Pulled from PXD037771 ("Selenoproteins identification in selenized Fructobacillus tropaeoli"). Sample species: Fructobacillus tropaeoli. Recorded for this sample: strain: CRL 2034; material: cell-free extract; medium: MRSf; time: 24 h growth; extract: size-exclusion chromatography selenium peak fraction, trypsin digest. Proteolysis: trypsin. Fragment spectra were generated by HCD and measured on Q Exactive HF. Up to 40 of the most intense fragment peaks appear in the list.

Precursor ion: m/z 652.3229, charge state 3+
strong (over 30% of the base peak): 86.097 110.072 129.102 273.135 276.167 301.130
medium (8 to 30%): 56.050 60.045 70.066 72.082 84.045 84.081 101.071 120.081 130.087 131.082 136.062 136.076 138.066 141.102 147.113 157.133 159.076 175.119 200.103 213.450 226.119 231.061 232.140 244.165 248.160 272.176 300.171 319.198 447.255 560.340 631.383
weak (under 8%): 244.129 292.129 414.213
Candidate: DKYQADGISAQM[Oxidation]ALQATK
Match confidence: 0.90
PTMs: oxidation on M12; Elemental formula: C82H135N23O30S; Precursor mass error: +0.1 ppm; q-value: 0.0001; From protein: Integral membrane protein (FTRO_0031460, A0A3F3H0M9); Protein positions: 98-115; Protein's organism: Fructobacillus tropaeoli
Fragment assignments: 60.045 -> Imm-S, 84.045 -> Imm-Q-NH3, 84.081 -> Imm-K-NH3, 86.097 -> Imm-L/I, 101.071 -> Imm-Q, 129.102 -> y1-H2O, 130.087 -> y1-NH3, 136.076 -> Imm-Y, 147.113 -> y1, 226.119 -> b2-H2O, 244.129 -> b2, 248.160 -> y2, 319.198 -> y3, 447.255 -> y4, 560.340 -> y5, 631.383 -> y6